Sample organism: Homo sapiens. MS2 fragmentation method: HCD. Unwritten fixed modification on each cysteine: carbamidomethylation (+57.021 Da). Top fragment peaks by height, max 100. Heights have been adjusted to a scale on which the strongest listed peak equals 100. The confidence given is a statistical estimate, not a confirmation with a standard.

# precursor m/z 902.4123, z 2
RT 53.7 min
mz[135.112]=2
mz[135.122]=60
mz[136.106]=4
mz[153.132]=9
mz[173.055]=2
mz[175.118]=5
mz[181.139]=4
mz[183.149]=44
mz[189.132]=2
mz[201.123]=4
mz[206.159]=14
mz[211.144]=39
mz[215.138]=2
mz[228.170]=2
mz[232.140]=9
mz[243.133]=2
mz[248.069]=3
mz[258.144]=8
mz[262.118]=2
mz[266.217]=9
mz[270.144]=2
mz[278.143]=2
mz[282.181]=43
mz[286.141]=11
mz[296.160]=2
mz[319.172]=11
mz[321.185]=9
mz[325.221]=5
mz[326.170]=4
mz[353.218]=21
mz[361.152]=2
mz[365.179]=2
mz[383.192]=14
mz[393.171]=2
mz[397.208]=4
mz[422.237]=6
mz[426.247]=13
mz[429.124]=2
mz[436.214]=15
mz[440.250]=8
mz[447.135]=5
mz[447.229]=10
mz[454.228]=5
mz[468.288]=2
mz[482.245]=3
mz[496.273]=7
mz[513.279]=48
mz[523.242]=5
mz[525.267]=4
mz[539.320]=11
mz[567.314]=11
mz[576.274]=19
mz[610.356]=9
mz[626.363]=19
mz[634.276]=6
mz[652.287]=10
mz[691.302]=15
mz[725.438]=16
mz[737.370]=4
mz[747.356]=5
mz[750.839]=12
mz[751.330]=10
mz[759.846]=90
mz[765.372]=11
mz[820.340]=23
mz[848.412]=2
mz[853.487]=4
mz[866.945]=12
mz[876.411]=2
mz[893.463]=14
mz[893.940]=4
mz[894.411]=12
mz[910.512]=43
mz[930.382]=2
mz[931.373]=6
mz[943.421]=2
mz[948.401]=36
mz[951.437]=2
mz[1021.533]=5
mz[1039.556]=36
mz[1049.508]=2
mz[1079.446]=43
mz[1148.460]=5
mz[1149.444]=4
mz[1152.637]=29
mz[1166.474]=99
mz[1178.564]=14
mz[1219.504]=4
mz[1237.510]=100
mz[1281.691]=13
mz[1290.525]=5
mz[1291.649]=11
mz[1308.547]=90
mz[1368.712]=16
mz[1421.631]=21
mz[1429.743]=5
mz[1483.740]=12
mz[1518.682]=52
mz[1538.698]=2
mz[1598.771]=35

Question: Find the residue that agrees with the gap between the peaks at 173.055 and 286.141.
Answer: The gap is 113.086, which matches leucine or isoleucine (L/I), residue mass 113.084.

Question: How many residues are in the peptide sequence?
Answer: It contains 17 residues.

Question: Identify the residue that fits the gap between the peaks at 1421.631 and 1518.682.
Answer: Between the peaks lies a gap of 97.051, matching proline (P), for which the residue mass is 97.053.

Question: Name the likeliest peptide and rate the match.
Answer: DGLPLAASMQEDEQSGR
Estimated confidence: 99%

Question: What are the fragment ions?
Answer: b2 = 173.055, y1 = 175.118, int(LP-CO) = 183.149, int(LP) = 211.144, y2 = 232.140, a3 = 258.144, int(PLA) = 282.181, b3 = 286.141, y3 = 319.172, int(PLAA) = 353.218, int(AASM) = 361.152, b4-H2O = 365.179, b4 = 383.192, int(PLAAS) = 440.250, y4 = 447.229, b5 = 496.273, a6 = 539.320, b6 = 567.314, y5 = 576.274, y6 = 691.302, y14-H2O++ = 750.839, y14-NH3++ = 751.330, y14++ = 759.846, y7 = 820.340, y8-H2O = 930.382, y8-NH3 = 931.373, y8 = 948.401, y9 = 1079.446, y10-H2O = 1148.460, y10-NH3 = 1149.444, y10 = 1166.474, y11-H2O = 1219.504, y11 = 1237.510, y12-H2O = 1290.525, y12 = 1308.547, y13 = 1421.631, y14 = 1518.682

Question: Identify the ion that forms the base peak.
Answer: At m/z 1237.510: y11, corresponding to the last 11 residues (ASMQEDEQSGR), charge 1+.